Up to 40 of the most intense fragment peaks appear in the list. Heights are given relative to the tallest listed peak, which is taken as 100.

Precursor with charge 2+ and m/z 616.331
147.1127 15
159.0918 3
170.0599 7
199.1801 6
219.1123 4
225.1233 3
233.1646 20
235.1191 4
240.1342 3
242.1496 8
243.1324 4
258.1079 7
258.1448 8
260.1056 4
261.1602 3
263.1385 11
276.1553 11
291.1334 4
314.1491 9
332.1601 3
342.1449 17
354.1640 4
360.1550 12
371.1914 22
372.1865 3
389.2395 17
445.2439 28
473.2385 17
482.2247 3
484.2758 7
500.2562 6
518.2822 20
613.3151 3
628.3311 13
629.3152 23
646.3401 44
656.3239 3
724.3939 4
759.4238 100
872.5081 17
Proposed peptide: [Gln->pyro-Glu]-QTFIIQELEK, 99%
Formula: C57H90N12O18; Calculated mass: 1230.6496 Da; Matched intensity: 84%; Bonds covered: 7 of 9; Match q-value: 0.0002
Explained peaks:
147.1127	y(1)+
225.1233	int. EL-H2O
233.1646	int. FI-CO
242.1496	int. IQ
243.1324	int. EL
258.1079	int. QE
258.1448	y(2)-H2O+
261.1602	int. FI
276.1553	y(2)+
332.1601	a(3)+
342.1449	b(3)-H2O+
360.1550	b(3)+
371.1914	int. IQE
389.2395	y(3)+
445.2439	a(4)+
473.2385	b(4)+
484.2758	int. IIQE
518.2822	y(4)+
628.3311	y(5)-H2O+
629.3152	y(5)-NH3+
646.3401	y(5)+
759.4238	y(6)+
872.5081	y(7)+

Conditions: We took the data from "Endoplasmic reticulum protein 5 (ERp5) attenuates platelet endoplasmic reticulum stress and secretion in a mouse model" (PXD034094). The sample analysed here came from Mus musculus. Experimental condition: genotype: wild type; material: platelet releasate; treatment: thrombin 0.5 U/ml; time: 5 min; sex: male. The digesting enzyme was trypsin. Mass spectrometer Q Exactive HF, fragmentation HCD.